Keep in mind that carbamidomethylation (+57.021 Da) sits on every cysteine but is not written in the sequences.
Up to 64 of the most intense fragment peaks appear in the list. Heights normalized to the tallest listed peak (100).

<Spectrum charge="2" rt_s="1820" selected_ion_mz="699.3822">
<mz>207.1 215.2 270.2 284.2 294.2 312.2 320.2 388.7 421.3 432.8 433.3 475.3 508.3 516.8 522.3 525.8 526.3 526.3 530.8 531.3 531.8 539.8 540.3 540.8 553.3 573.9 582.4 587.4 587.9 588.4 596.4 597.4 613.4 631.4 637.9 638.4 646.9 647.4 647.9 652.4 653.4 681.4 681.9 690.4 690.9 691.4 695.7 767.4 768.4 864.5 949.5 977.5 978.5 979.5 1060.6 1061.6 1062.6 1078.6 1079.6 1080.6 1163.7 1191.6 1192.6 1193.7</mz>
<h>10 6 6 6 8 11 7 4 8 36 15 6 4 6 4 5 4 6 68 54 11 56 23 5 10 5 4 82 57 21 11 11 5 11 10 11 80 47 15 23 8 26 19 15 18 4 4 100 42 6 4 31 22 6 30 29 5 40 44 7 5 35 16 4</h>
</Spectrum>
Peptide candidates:
* RIPADVDPLTITS [0.99]
Modified residues: none
Molecular formula: C61H104N16O21
Calculated monoisotopic mass: 1396.7562 Da
Error: -4.5 ppm
Intensity explained: 47%
Bond coverage: 9 of 12
Protein: Alpha-crystallin B chain (CRYAB, P02511)
Protein's organism: Homo sapiens
Peptide ends: one end was not made by the enzyme
Residues whose order the peaks leave open: R1-I2, P3-D5
Fragment assignments: [(207.1, "y2"), (320.2, "y3"), (631.4, "y6"), (270.2, "b2"), (553.3, "b5"), (652.4, "b6"), (767.4, "b7"), (864.5, "b8"), (432.8, "b8²⁺"), (977.5, "b9"), (1078.6, "b10"), (539.8, "b10²⁺"), (1191.6, "b11"), (596.4, "b11²⁺"), (646.9, "b12²⁺"), (613.4, "y6-H2O"), (1060.6, "b10-H2O"), (949.5, "a9"), (1163.7, "a11"), (690.4, "precursor-H2O²⁺"), (653.4, "b6 isotope"), (768.4, "b7 isotope"), (978.5, "b9 isotope"), (1192.6, "b11 isotope")]

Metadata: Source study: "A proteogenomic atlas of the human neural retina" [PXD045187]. Sample: Homo sapiens. Sample details: material: neural retina; clinical group: healthy (no visual impairment). Proteins were digested with chymotrypsin. For these measurements the instrument was timsTOF Pro 2. Expect fragment mass errors of up to 0.5 m/z.